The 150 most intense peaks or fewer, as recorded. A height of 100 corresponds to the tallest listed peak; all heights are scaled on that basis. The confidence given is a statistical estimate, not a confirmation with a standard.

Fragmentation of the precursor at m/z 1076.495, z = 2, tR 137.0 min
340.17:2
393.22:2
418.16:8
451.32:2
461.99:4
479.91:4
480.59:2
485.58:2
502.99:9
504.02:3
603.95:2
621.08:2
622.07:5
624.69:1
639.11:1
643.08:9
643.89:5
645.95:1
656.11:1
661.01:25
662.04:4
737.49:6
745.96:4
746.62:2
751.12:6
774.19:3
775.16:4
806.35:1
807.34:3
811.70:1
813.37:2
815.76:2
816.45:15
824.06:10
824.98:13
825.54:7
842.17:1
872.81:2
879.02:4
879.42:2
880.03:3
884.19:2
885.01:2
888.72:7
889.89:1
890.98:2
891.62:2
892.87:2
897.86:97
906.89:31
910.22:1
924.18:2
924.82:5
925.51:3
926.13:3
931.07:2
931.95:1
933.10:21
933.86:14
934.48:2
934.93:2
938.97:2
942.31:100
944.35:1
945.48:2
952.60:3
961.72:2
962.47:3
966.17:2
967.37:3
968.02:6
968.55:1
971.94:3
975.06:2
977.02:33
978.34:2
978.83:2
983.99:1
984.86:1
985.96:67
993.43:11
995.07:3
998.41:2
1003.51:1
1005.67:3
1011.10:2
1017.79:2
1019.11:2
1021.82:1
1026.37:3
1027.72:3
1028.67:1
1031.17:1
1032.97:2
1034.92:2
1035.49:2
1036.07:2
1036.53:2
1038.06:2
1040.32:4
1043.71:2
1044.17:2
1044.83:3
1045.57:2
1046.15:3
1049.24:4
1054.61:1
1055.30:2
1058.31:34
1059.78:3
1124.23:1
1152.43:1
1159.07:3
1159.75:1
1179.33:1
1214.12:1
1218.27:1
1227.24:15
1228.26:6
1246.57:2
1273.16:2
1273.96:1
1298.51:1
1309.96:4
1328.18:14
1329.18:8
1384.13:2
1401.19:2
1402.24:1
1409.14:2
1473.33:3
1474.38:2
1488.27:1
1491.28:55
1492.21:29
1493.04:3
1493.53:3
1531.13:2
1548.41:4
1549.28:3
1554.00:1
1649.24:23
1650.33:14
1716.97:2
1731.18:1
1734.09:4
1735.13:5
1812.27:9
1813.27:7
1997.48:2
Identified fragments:
m/z 418.16: b1
m/z 502.99: y4
m/z 504.02: y4 isotope
m/z 622.07: b3
m/z 643.08: y6-H2O
m/z 643.89: y6-H2O isotope
m/z 661.01: y6
m/z 662.04: y6 isotope
m/z 751.12: b4
m/z 824.06: y7
m/z 993.43: b6
m/z 1159.07: y10
m/z 1227.24: b8
m/z 1228.26: b8 isotope
m/z 1273.16: y11
m/z 1328.18: b9
m/z 1329.18: b9 isotope
m/z 1473.33: b10-H2O
m/z 1491.28: b10
m/z 1492.21: b10 isotope
m/z 1548.41: b11
m/z 1549.28: b11 isotope
Best hit: [TMTpro]-LGFEQNSM[Oxidation]TYGTYASY - 99%
Formula: C90[13C]7H139N19[15N]2O32S
Intensity explained: 24%
Neutral mass: 2150.975 Da
Cleavage: one end was not made by the enzyme

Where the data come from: The sample derives from Bacillus phage SPO1. The study asks which proteins in Bacillus phage SPO1-infected cell lysate bind the bacterial immune signal 3′3′-cGAMP, as part of discovering the anti-CBASS protein Acb4. Lysates were incubated with buffer, 3′3′-cGAMP or 3′3′-cGG, heated across a temperature gradient, and the soluble proteins were compared by TMT-multiplexed proteome integral solubility alteration (PISA) proteomics. Sample conditions: material: phage-infected cell lysate; extract: soluble protein after heat treatment (PISA); multiplexed conditions: buffer control, 3′3′-cGAMP 200 µM, 3′3′-cGG 200 µM; heat gradient 48–58 °C. The protease here was trypsin. Instrument and fragmentation method: Orbitrap Eclipse, CID. Low-resolution MS/MS; allow 0.5 m/z on fragment masses.